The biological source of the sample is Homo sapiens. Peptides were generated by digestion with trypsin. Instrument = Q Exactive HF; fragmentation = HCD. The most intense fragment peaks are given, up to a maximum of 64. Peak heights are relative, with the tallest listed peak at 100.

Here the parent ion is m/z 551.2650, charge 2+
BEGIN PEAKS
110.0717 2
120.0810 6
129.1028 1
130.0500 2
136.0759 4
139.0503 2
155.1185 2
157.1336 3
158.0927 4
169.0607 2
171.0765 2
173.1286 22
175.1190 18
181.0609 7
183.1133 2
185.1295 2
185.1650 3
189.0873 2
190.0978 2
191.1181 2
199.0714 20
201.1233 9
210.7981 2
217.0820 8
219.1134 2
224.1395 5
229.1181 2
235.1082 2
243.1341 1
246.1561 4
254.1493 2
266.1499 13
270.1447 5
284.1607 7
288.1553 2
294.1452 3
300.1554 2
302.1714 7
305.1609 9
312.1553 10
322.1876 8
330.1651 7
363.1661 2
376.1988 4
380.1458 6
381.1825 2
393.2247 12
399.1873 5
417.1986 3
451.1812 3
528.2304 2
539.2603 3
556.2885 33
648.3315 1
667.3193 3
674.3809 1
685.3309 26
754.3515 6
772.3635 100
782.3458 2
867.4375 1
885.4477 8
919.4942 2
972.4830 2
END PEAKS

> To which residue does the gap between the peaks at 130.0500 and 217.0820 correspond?
Delta = 87.0320; match: serine (S) (residue mass 87.0320).

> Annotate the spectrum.
175.1190 = y1, 322.1876 = y2, 393.2247 = y3, 556.2885 = y4, 685.3309 = y5, 772.3635 = y6, 885.4477 = y7, 972.4830 = y8, 130.0500 = b1, 217.0820 = b2, 330.1651 = b3, 417.1986 = b4, 158.0927 = y1-NH3, 305.1609 = y2-NH3, 376.1988 = y3-NH3, 539.2603 = y4-NH3, 667.3193 = y5-H2O, 754.3515 = y6-H2O, 867.4375 = y7-H2O, 199.0714 = b2-H2O, 312.1553 = b3-H2O, 399.1873 = b4-H2O, 528.2304 = b5-H2O, 189.0873 = a2, 302.1714 = a3, 173.1286 = int(SL-CO), 183.1133 = int(SL-H2O), 191.1181 = int(AF-CO), 201.1233 = int(SL), 219.1134 = int(AF), 235.1082 = int(YA), 270.1447 = int(SLS-H2O), 288.1553 = int(SLS), 380.1458 = int(SEY), 451.1812 = int(SEYA), 120.0810 = imm. F, 136.0759 = imm. Y

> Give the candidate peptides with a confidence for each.
- [Acetyl]-SSLSEYAFR - 0.99